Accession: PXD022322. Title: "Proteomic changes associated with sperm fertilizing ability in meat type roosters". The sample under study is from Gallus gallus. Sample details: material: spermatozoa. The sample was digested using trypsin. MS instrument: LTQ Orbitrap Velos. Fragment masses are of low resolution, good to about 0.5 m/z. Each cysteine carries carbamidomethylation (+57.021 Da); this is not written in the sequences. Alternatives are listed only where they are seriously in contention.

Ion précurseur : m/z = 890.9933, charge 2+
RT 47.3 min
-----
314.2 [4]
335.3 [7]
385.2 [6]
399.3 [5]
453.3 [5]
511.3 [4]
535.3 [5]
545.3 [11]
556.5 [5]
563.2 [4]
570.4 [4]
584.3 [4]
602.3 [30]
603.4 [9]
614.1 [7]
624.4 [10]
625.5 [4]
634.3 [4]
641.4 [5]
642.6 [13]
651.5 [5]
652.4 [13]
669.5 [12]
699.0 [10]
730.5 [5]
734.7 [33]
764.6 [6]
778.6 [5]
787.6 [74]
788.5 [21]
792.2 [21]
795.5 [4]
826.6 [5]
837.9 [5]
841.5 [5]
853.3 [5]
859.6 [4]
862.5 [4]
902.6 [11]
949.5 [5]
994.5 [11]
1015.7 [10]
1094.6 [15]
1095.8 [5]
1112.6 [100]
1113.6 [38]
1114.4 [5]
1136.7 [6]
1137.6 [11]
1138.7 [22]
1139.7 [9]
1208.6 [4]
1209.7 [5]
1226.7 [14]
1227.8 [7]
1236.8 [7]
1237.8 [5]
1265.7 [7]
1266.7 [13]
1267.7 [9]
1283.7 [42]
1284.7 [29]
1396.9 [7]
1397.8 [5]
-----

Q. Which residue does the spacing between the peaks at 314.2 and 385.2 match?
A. A difference of 71.0 is observed; it matches alanine (A), residue mass 71.0.

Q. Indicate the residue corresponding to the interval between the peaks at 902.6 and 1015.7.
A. The residue mass of leucine or isoleucine (L/I) is 113.1, which matches the gap of 113.1.

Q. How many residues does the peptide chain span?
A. Residue count: 18.

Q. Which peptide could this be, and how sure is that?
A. VVDALGNPIDGKGPITSK
Match probability: 0.99

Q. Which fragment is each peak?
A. {"314.2": "b3", "335.3": "y3", "385.2": "b4", "545.3": "y5", "584.3": "y6-18", "602.3": "y6", "603.4": "y6 13C", "614.1": "y12^2", "641.4": "a7", "642.6": "y13^2", "651.5": "b7-18", "652.4": "b7-17", "669.5": "b7", "699.0": "y14^2", "730.5": "y7", "734.7": "y15^2", "787.6": "y8", "788.5": "y8 13C", "792.2": "y16^2", "841.5": "y17^2", "862.5": "b9-17", "902.6": "y9", "994.5": "b10", "1015.7": "y10", "1094.6": "y11-18", "1095.8": "y11-18 13C", "1112.6": "y11", "1113.6": "y11 13C", "1209.7": "y12-17", "1226.7": "y12", "1227.8": "y12 13C", "1236.8": "b13", "1237.8": "b13 13C", "1265.7": "y13-18", "1266.7": "y13-17", "1267.7": "y13-17 13C", "1283.7": "y13", "1284.7": "y13 13C", "1396.9": "y14", "1397.8": "y14 13C"}